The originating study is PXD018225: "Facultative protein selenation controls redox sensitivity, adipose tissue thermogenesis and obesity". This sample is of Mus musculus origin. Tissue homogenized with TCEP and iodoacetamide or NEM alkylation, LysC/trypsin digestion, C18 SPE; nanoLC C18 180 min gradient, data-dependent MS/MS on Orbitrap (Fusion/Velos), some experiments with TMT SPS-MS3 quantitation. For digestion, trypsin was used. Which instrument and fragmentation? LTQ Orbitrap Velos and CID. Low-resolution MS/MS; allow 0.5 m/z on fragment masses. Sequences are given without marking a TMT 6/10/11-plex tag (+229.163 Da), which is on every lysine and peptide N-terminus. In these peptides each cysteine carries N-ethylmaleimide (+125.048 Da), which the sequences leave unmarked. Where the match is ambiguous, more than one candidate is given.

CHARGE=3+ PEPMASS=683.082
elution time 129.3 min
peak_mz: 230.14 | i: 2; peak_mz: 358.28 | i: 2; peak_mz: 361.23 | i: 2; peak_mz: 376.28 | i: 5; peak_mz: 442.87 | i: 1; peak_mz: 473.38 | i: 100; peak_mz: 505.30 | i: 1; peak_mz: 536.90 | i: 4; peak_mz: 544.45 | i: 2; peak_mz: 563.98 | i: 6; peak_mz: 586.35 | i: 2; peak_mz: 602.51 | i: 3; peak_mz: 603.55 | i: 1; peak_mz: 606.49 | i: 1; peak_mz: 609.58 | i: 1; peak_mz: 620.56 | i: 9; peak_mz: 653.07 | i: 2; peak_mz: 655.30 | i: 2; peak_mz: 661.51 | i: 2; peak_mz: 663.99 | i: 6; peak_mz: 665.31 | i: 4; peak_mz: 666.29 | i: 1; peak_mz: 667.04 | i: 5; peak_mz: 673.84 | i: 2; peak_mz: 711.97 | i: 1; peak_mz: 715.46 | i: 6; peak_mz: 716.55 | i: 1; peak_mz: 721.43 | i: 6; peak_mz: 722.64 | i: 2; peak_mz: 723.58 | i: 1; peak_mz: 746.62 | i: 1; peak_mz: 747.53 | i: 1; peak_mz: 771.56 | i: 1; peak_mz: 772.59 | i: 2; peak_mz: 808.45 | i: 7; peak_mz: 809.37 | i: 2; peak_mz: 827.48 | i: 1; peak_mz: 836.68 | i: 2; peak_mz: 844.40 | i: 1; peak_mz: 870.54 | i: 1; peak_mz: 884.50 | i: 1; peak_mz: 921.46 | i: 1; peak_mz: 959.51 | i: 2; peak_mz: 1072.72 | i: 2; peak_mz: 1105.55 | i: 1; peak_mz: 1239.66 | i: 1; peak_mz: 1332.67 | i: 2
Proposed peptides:
1. SLVELLNQISPTFK (prob. 0.90)
Modifications: only the fixed ones | Chemical formula: C89[13C]8H161N19[15N]2O26 | Calculated monoisotopic mass: 2046.2131 Da | Explained intensity: 20% | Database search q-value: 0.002 | Source protein: Clustered mitochondria protein homolog (Cluh, Q5SW19) | Precursor neutral mass: 2046.224 Da | Stretches of unproven order: S1-Q8, P11-F13
Peak labels:
y1 376.28
y4 721.43
y5 808.45
b8++ 563.98
b9++ 620.56
b10++ 663.99
y1-H2O 358.28
y5 isotope 809.37